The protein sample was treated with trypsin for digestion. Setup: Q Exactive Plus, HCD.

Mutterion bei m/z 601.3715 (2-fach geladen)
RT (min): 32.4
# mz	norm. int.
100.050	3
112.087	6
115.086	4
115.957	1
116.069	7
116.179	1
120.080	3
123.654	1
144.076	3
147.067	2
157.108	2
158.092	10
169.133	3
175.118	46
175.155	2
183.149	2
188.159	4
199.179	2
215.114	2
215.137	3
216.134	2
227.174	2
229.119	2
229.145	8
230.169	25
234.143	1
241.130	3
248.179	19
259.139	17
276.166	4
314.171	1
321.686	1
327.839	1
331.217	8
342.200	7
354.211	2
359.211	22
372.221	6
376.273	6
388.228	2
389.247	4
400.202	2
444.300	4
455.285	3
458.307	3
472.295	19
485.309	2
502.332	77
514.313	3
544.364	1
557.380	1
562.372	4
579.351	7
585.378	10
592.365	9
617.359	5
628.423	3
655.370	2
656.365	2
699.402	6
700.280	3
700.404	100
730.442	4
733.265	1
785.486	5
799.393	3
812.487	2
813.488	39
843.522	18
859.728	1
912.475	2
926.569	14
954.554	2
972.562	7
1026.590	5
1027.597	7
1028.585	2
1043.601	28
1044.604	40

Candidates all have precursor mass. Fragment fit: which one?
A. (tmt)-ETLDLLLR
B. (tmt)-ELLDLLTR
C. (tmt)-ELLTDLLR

The answer is B. The b and y ion matches total 3 for A, 13 for B and 7 for C.

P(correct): 0.99
Assignments: [(112.087, "imm R-NH3"), (157.108, "y1-H2O"), (158.092, "y1-NH3"), (175.118, "y1"), (199.179, "internal LL-CO"), (215.137, "internal LT"), (227.174, "internal LL"), (229.119, "internal LD"), (230.169, "whole tag"), (259.139, "y2-NH3"), (276.166, "y2"), (331.217, "a1"), (342.200, "internal LLD"), (359.211, "b1"), (372.221, "y3-NH3"), (389.247, "y3"), (444.300, "a2"), (455.285, "internal LLDL"), (472.295, "b2"), (485.309, "y4-NH3"), (502.332, "y4"), (557.380, "a3"), (585.378, "b3"), (592.365, "precursor-H2O²⁺"), (617.359, "y5"), (700.404, "b4"), (730.442, "y6"), (813.488, "b5"), (843.522, "y7"), (926.569, "b6")]